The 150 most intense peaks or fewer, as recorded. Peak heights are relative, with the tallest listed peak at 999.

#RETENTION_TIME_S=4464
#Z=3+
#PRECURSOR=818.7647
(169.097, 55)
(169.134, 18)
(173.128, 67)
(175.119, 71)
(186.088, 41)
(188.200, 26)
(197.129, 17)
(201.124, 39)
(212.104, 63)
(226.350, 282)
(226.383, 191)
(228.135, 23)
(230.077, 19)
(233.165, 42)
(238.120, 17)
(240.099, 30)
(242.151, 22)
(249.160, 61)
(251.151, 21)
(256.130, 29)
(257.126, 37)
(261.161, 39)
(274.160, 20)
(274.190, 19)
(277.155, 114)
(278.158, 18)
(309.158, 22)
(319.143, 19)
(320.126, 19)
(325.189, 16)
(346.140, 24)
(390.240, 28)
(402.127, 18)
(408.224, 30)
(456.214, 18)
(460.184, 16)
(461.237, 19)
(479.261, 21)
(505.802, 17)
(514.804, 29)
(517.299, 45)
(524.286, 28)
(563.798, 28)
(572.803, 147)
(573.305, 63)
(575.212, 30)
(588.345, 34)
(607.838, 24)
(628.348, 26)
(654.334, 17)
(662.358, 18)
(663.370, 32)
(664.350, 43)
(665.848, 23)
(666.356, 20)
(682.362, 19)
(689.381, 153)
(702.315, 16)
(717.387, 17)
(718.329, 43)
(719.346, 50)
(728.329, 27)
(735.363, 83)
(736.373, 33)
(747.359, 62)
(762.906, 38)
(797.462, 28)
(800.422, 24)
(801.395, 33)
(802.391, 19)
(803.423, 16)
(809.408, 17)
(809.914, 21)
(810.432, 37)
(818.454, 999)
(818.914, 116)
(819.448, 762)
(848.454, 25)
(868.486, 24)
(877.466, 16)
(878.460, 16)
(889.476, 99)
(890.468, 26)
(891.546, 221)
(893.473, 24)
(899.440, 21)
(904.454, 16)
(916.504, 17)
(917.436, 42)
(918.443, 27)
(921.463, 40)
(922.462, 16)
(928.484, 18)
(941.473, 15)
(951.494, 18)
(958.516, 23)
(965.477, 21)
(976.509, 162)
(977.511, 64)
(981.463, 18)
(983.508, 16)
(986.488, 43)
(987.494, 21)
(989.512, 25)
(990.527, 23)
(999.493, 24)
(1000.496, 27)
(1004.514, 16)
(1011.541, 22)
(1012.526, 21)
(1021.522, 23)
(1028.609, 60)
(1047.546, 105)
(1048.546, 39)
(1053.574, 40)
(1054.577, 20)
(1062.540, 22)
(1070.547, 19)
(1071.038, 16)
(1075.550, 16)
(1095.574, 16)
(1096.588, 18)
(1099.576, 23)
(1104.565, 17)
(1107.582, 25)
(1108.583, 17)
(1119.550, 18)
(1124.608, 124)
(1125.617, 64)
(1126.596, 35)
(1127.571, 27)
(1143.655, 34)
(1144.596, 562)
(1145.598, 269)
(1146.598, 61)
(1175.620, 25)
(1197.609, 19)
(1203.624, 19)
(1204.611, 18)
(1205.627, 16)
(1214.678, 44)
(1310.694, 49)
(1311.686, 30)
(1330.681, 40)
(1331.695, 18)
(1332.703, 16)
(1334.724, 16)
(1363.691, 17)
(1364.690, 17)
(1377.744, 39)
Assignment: YLLPNPVAGQAWPASAETSNLVR
Certainty: 99%
Modifications: none
Elemental formula: C111H172N30O33
Calculated monoisotopic mass: 2453.2703 Da
Error: +0.8 ppm
Intensity explained: 36%
Backbone bonds with an ion: 13 of 22
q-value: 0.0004
Source protein: Microtubule-associated serine/threonine-protein kinase 4 (MAST4, O15021)
Species: Homo sapiens
Annotation: [(1144.596, "y(11)"), (1145.598, "y(11) isotope"), (976.509, "y(9)"), (572.803, "y(11)^2"), (1124.608, "b(11)"), (277.155, "b(2)"), (1047.546, "y(10)"), (889.476, "y(8)"), (175.119, "y(1)"), (1125.617, "b(11) isotope"), (977.511, "y(9) isotope"), (212.104, "internal PN"), (573.305, "y(11)^2 isotope"), (249.160, "a(2)"), (1146.598, "y(11) 2nd isotope"), (169.097, "internal PA"), (1310.694, "b(12)"), (186.088, "internal GQ"), (1053.574, "b(10)"), (1330.681, "y(12)"), (1048.546, "y(10) isotope"), (257.126, "internal AGQ"), (1126.596, "y(11)-18"), (588.345, "y(5)"), (408.224, "internal PNPV"), (1311.686, "b(12) isotope"), (256.130, "internal PAS"), (390.240, "b(3)"), (524.286, "internal PVAGQA"), (563.798, "y(11)-18^2"), (797.462, "b(7)"), (1127.571, "y(11)-17"), (1107.582, "b(11)-17"), (800.422, "y(7)-18"), (868.486, "b(8)"), (228.135, "internal NL"), (665.848, "y(12)^2"), (309.158, "internal PNP"), (479.261, "internal PNPVA"), (1054.577, "b(10) isotope"), (274.190, "y(2)"), (278.158, "b(2) isotope"), (169.134, "internal PV-28"), (1331.695, "y(12) isotope"), (238.120, "internal PAS-18"), (197.129, "internal PV"), (1108.583, "b(11)-17 isotope"), (1332.703, "y(12) 2nd isotope"), (325.189, "internal LPN")]

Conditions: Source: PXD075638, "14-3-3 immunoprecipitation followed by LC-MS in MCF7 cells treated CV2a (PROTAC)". Sample organism: Homo sapiens. Pan-14-3-3 antibody immunoprecipitation from 1 mg lysate on protein A/G magnetic beads, on-bead trypsin digestion, C18 desalting; nanoLC C18 50 cm, 68 min gradient, Orbitrap Exploris 480, DDA HCD positive mode. Sample details: strain: MCF7; material: cells; extract: pan-14-3-3 immunoprecipitation. Enzyme: trypsin. The instrument in this experiment was Orbitrap Exploris 480; ions were fragmented by HCD.